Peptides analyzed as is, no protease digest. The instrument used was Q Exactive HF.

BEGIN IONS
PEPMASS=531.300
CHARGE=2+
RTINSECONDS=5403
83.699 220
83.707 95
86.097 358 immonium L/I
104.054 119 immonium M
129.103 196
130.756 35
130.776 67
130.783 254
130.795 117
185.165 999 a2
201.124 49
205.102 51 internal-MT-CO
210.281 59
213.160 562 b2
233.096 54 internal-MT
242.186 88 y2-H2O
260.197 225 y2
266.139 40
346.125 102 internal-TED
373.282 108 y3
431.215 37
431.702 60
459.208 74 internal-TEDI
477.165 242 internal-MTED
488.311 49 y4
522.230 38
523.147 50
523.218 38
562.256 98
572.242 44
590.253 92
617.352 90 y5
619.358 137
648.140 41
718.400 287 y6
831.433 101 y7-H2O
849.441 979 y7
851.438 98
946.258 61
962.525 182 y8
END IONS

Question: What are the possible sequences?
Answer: VLMTEDIKL
Chance of being right: 99%